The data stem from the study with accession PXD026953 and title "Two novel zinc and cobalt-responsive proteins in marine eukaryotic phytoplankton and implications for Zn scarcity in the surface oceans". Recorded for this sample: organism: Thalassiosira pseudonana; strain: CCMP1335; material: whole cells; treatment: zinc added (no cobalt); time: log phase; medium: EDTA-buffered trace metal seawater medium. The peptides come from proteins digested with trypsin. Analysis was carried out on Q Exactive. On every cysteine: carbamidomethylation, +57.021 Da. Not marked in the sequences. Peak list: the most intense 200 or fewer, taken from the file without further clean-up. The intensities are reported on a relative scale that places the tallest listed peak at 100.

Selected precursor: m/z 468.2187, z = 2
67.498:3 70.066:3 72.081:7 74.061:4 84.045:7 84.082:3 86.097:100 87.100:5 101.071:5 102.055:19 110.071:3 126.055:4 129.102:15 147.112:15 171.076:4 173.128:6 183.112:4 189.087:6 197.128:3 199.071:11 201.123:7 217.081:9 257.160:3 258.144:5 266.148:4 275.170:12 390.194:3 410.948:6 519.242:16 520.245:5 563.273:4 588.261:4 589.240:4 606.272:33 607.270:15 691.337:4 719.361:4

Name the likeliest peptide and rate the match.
{"ESLSEDQK": "99%"}

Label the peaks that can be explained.
86.097 is Imm-L/I, 606.272 is y5, 102.055 is a1, 519.242 is y4, 147.112 is y1, 129.102 is y1-H2O, 607.270 is y5 M+1, 275.170 is y2, 199.071 is b2-H2O, 217.081 is b2, 84.045 is Imm-E-H2O, 201.123 is internal SL, 173.128 is internal SL-CO, 189.087 is a2, 101.071 is Imm-Q, 520.245 is y4 M+1, 258.144 is y2-NH3, 87.100 is Imm-L/I M+1, 719.361 is y6, 183.112 is internal SL-H2O, 589.240 is y5-NH3, 588.261 is y5-H2O, 390.194 is y3, 84.082 is Imm-K-NH3, 257.160 is y2-H2O

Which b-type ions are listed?
b2.

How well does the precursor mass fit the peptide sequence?
The error is -1.6 ppm relative to the theoretical m/z of 468.2195.